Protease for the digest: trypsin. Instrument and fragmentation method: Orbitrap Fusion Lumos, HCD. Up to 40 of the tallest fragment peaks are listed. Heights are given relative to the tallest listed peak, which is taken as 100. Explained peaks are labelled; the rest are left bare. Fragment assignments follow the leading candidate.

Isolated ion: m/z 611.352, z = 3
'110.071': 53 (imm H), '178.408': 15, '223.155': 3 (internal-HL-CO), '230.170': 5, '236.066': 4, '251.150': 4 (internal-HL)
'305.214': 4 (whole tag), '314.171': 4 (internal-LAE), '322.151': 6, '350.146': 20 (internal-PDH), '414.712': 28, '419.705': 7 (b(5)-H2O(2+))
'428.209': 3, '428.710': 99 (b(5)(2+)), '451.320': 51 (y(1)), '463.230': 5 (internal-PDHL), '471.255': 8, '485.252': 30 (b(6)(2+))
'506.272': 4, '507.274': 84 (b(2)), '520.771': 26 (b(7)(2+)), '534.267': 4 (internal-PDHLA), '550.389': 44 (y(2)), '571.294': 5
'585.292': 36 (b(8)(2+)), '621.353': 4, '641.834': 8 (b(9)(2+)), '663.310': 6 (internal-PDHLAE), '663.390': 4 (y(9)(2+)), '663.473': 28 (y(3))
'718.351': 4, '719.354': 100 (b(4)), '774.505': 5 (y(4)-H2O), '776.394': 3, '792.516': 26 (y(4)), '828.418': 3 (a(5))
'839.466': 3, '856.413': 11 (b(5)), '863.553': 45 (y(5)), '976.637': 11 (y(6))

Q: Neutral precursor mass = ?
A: 1831.034 Da, where the mass equals 3 times (m/z − 1.00728).

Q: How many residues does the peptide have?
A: Residues: 11.

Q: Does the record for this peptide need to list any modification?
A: Yes, report a TMTpro tag on the N-terminus and a TMTpro tag on K11.

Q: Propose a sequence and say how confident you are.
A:
  [TMTpro]-SDPDHLAELVK[TMTpro], 0.99

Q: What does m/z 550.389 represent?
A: You are looking at y(2) at m/z 550.389, which corresponds to the last 2 residues (VK), charge 1+.

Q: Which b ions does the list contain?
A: b2, b4, b5, b6, b7, b8 and b9.

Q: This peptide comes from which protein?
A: Unconventional myosin-VI (MYO6, Q9UM54), residues 772 to 782.